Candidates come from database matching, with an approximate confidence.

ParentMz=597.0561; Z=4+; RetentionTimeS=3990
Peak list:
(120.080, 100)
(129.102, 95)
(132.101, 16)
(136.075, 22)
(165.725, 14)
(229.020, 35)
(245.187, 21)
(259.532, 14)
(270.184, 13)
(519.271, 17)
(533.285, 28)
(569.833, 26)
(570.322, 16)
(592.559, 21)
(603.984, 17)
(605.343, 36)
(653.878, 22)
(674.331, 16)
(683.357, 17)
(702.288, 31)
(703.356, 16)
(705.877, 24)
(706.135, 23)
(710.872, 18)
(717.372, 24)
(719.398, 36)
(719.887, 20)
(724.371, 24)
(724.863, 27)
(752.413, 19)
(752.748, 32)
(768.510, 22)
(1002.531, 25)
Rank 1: KRVIISAPSADAPMFVM[+15.9949]GVNHE (90%)
Chemical formula: C104H169N29O31S2 | Monoisotopic mass: 2384.1981 Da | Bond coverage: 5 of 21 | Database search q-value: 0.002 | Organism: Homo sapiens | Measured neutral mass: 2384.195 Da
Fragment ions:
mz,ion
120.08,Imm-F
569.83,b11(2+)
592.56,p-18(4+)
653.88,b13(2+)
702.29,y6
719.40,b14(2+)
768.51,b7

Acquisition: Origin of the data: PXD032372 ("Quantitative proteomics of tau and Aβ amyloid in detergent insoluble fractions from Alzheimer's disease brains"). The material is from Homo sapiens. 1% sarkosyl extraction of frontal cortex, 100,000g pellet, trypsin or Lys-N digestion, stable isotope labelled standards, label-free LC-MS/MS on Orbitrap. Sample details: material: frontal cortex; clinical group: Alzheimer's disease. Enzyme: Lys-N. Spectra were acquired by HCD fragmentation; the instrument was Orbitrap Eclipse.